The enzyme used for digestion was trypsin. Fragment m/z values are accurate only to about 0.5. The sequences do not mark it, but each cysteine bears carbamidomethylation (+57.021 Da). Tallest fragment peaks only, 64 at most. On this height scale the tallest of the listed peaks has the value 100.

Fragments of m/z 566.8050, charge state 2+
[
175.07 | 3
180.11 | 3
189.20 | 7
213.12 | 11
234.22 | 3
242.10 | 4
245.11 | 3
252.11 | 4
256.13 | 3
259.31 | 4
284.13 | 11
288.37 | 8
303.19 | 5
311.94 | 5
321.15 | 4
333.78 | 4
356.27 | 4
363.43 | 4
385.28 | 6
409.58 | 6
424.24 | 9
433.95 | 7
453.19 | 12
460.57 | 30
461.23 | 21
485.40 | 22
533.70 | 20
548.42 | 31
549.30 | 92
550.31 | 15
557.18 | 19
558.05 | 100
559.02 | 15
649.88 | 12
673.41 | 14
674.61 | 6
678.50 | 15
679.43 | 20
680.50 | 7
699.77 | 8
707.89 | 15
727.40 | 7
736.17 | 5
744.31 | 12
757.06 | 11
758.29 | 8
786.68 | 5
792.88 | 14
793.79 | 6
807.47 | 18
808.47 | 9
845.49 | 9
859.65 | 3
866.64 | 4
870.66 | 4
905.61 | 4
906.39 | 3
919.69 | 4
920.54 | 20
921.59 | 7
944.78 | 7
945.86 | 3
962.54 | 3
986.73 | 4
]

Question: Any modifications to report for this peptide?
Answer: Yes, as follows: oxidation on M6.

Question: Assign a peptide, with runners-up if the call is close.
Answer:
* VLIQEM[+15.9949]DLR 99%

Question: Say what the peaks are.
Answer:
558.05  p-H2O²⁺
460.57  y7²⁺
679.43  y5
920.54  y7
807.47  y6
550.31  y4
213.12  b2
808.47  y6 iso1
845.49  b7
288.37  y2
921.59  y7 iso1
680.50  y5 iso1
385.28  y3-H2O
175.07  y1